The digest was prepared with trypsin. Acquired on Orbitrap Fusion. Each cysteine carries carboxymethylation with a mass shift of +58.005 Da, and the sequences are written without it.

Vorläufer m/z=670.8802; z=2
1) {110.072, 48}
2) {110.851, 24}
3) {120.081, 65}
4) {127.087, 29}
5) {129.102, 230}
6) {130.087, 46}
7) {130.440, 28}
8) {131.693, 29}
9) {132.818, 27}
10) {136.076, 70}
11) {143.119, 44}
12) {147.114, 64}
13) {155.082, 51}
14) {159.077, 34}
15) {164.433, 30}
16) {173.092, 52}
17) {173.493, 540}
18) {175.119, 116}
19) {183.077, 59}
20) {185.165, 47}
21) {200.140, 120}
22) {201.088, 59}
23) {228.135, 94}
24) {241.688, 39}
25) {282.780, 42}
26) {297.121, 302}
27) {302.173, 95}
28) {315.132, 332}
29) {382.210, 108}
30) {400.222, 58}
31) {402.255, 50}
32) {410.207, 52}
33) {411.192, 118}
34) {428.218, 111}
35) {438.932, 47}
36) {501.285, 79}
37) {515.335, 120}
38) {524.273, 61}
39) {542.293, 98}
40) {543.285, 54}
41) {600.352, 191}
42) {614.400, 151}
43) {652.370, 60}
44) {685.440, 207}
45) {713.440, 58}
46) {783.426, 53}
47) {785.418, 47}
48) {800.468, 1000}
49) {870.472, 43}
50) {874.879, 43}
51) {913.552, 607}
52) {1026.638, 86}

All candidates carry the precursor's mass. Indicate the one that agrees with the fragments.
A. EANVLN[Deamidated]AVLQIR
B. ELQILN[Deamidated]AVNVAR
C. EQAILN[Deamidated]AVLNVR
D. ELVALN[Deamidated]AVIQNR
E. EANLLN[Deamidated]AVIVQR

Answer E: EANLLN[Deamidated]AVIVQR. Ion matches (b and y): 4 for A, 2 for B, 1 for C, 1 for D and 10 for E.

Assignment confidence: 99%
Fragment assignments: y7 800.468; y8 913.552; b3 315.132; b3-H2O 297.121; y6 685.440; y5 614.400; internal NL-CO 200.140; y4 515.335; b4-NH3 411.192; y1 175.119; b4 428.218; internal NL 228.135; y9 1026.638; b5-NH3 524.273; b2-H2O 183.077; b2 201.088; a4 400.222; a2 173.092; b4-H2O 410.207; y3 402.255